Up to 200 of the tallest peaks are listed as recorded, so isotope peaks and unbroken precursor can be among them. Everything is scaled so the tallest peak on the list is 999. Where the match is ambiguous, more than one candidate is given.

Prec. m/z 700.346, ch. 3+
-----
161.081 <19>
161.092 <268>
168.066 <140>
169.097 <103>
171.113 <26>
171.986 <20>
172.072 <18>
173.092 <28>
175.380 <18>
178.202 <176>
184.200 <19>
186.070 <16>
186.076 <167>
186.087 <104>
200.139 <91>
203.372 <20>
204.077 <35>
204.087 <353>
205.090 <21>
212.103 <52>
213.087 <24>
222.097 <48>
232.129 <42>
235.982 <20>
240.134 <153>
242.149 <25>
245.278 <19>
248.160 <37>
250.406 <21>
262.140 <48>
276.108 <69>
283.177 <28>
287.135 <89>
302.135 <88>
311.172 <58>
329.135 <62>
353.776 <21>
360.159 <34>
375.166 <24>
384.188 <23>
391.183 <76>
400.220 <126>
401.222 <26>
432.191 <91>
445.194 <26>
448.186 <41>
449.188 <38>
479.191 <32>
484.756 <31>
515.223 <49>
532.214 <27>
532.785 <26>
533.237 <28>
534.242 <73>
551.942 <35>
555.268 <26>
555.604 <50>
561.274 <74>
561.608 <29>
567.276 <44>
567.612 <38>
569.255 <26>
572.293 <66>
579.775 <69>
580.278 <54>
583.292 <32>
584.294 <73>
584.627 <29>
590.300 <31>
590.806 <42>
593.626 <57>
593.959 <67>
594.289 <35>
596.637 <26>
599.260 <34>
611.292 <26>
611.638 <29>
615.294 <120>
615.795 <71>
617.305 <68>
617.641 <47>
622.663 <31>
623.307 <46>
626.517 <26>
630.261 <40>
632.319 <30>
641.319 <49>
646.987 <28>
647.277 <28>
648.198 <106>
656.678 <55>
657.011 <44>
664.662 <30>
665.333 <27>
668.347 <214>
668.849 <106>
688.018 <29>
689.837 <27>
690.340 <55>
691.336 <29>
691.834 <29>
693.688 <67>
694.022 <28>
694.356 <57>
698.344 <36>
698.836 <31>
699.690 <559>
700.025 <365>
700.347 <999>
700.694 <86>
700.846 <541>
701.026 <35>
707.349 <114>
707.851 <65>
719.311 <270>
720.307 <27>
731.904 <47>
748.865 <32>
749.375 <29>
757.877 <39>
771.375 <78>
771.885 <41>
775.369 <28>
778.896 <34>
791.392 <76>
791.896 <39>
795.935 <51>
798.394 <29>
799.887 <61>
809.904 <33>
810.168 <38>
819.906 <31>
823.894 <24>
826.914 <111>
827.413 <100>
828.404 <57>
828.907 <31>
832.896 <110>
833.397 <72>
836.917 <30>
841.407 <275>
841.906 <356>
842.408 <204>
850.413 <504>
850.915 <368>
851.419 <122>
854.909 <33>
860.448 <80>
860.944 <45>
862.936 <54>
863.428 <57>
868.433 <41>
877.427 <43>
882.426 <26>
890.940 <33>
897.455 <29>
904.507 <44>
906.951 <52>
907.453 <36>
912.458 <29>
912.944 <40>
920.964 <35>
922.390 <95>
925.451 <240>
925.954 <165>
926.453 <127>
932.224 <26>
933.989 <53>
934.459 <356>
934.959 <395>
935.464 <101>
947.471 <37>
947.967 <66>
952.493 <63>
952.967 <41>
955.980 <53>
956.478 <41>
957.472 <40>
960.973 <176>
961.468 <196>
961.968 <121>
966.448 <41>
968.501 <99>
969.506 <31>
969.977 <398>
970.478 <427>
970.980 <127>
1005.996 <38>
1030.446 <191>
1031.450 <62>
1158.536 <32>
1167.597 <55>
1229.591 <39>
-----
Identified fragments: 161.092: y2, 232.129: y3, 400.220: y5, 694.356: y14 2+, 906.951: y18 2+, 186.087: b2, 287.135: b3, 384.188: b4, 925.451: b9, 1167.597: b11, 584.294: b11 2+, 689.837: b13 2+, 771.375: b14 2+, 799.887: b15 2+, 850.413: b16 2+, 934.459: b18 2+, 969.977: b19 2+, 1005.996: y20-NH3 2+, 841.407: b16-H2O 2+, 841.906: b16-NH3 2+, 960.973: b19-H2O 2+, 897.455: a9, 700.347: precursor 3+, 240.134: int PAA, 311.172: int PAAA, 375.166: int PNY, 432.191: int PNYG, 533.237: int PNYGT, 401.222: y5 M+1, 842.408: b16-NH3 2+ M+1, 850.915: b16 2+ M+1, 851.419: b16 2+ M+2, 907.453: y18 2+ M+1, 926.453: b9 M+1, 934.959: b18 2+ M+1, 935.464: b18 2+ M+2, 961.468: b19-H2O 2+ M+1, 961.968: b19-H2O 2+ M+2, 970.478: b19 2+ M+1, 970.980: b19 2+ M+2
Matches:
* ANTPGDRNVKNPNYGTPAAAA - high, 99%
Modifications: none
Calculated monoisotopic mass: 2098.0192 Da
Cleavages seen: 12 of 20
Protein match: Uncharacterized protein (LOC112279800, A0A2K1L873)
Species: Physcomitrium patens
Neutral mass: 2098.016 Da
Residues the ladder does not order: A1-N2, G5-R7, N8-V9, K10-N11, P12-N13, P17-A18

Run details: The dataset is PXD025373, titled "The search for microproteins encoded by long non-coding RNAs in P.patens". Biological source: Physcomitrium patens. Sample details: material: gametophore; extract: endogenous peptides. Protease: none. Spectra were acquired by HCD fragmentation; the instrument was Q Exactive HF.